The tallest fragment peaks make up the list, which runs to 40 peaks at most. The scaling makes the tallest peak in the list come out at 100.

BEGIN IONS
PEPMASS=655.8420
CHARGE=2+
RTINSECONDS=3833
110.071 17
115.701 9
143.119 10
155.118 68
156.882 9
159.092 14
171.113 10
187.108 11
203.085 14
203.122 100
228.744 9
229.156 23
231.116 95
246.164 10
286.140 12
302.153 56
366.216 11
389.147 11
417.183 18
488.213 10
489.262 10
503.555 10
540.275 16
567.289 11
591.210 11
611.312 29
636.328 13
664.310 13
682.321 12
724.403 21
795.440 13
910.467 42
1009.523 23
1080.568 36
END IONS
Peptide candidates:
1. VMAVDALASSHPL (very strong, 99%)
Modifications: none
Formula: C57H95N15O18S
Calculated mass: 1309.6700 Da
Mass error: -0.4 ppm
Share of listed intensity explained: 70%
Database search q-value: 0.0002
Protein match: Aminopeptidase N (ANPEP, P15144)
Protein positions: 443-455
Protein's organism: Homo sapiens
Neutral mass: 1309.669 Da
Stretches of unproven order: V1-M2, P12-L13
What each peak is: imm(H) (110.071), int AV-CO (143.119), int AV (171.113), int MA (203.085), a2 (203.122), y2 (229.156), b2 (231.116), int AVD (286.140), b3 (302.153), y3 (366.216), int MAVD (417.183), y5 (540.275), y6 (611.312), y7 (724.403), y8 (795.440), y9 (910.467), y10 (1009.523), y11 (1080.568)

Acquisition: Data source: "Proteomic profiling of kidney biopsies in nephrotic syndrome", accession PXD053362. Sample source (organism): Homo sapiens. Experimental condition: material: laser-microdissected kidney biopsy tissue (FFPE); clinical group: idiopathic nephrotic syndrome. The digestion used trypsin. Spectra were acquired by HCD fragmentation; the instrument was Orbitrap Exploris 480.